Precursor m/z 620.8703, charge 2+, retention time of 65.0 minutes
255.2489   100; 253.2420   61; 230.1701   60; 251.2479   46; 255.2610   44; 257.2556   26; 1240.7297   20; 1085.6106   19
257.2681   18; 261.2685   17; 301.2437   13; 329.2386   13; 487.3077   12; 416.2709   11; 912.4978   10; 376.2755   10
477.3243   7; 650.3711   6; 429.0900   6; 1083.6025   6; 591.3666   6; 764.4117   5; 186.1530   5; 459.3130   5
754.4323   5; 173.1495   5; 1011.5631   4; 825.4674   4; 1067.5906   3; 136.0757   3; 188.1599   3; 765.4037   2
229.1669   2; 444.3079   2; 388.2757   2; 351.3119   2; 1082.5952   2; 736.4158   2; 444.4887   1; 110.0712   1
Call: (+229.16)-VSAYNTK(+229.16)
Estimated confidence: almost certain, 99%
Mods: a TMT 6/10/11-plex tag on the N-terminus and a TMT 6/10/11-plex tag on K7
Bond coverage: 6 of 6
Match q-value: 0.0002
Neutral mass: 1239.726 Da
Residues the ladder does not order: none
Explained peaks: 136.08 -> Imm-Y, 230.17 -> whole tag, 301.24 -> a1, 329.24 -> b1, 376.28 -> y1, 388.28 -> a2, 416.27 -> b2, 459.31 -> a3, 477.32 -> y2, 487.31 -> b3, 591.37 -> y3, 650.37 -> b4, 736.42 -> y4-18, 754.43 -> y4, 764.41 -> b5, 825.47 -> y5, 912.50 -> y6, 1240.73 -> prec

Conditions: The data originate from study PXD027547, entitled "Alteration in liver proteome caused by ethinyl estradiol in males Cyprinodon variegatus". The sample was prepared from Cyprinodon variegatus. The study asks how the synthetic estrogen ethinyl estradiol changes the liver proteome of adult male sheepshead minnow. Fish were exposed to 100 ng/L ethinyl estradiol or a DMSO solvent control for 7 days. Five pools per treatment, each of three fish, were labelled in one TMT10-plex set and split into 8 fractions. Experimental condition: run type: fraction series; material: liver; sex: male; TMT mix: 5 ethinyl estradiol 100 ng/L pools and 5 solvent control (DMSO) pools; time: 7 days exposure. Proteins were cut into peptides with trypsin. Which instrument? LTQ Orbitrap Elite.